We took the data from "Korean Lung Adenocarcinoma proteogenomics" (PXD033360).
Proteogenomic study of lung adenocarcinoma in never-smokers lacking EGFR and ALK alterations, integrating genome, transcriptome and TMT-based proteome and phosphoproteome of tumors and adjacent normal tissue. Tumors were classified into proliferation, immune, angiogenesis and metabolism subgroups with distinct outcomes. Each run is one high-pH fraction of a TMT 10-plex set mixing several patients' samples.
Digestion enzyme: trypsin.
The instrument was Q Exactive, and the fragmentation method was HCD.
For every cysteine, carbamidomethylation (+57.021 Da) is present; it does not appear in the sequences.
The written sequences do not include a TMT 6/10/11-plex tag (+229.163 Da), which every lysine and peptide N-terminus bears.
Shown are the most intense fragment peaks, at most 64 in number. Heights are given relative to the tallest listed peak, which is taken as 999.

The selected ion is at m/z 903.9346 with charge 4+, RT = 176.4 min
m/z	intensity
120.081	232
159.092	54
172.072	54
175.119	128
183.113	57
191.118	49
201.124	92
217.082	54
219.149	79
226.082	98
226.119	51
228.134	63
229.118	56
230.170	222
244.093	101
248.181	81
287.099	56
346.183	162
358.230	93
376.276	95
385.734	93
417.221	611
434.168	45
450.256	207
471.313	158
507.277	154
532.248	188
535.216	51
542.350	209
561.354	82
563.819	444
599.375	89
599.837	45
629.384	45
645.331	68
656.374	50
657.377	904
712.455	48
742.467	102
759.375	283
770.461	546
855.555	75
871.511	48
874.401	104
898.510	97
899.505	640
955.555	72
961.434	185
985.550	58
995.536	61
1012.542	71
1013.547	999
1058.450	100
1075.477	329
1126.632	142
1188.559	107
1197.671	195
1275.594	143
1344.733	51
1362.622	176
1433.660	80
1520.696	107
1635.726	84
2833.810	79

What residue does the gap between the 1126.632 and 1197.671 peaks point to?
The gap equals 71.039 and corresponds to alanine (A), which has a residue mass of 71.037.

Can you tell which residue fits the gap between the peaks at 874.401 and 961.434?
That is a gap of 87.033, so it matches serine (S) (residue mass 87.032).

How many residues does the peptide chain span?
Residue count: 32.

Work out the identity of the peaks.
175.119 [y(1)+ +R], 346.183 [y(3)+ +GN], 417.221 [y(4)+ +A], 532.248 [y(5)+ +D], 645.331 [y(6)+ +L], 759.375 [y(7)+ +N], 874.401 [y(8)+ +D], 961.434 [y(9)+ +S], 1075.477 [y(10)+ +N], 1188.559 [y(11)+ +L], 1275.594 [y(12)+ +S], 1362.622 [y(13)+ +S], 1433.660 [y(14)+ +A], 1520.696 [y(15)+ +S], 1635.726 [y(16)+ +D], 358.230 [b(1)+ +Q], 471.313 [b(2)+ +L], 542.350 [b(3)+ +A], 657.377 [b(4)+ +D], 770.461 [b(5)+ +L], 899.505 [b(6)+ +E], 1013.547 [b(7)+ +N], 1126.632 [b(8)+ +L], 1197.671 [b(9)+ +A], 1344.733 [b(10)+ +F], 1058.450 [y(10)-NH3+], 995.536 [b(7)-H2O+], 629.384 [a(4)+], 742.467 [a(5)+], 871.511 [a(6)+], 985.550 [a(7)+], 172.072 [int(GN)], 183.113 [int(VT-H2O)], 201.124 [int(VT)], 217.082 [int(TD)], 226.082 [int(EN-H2O)], 228.134 [int(NL)], 229.118 [int(DL)], 244.093 [int(EN)], 287.099 [int(DGN)], 434.168 [int(DGNF)], 120.081 [imm F], 230.170 [whole tag]

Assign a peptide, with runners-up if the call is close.
#1 QLADLENLAFVTDGNFDSASSLNSDNLDAGNR, 99%

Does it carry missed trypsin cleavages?
Missed cleavages: none.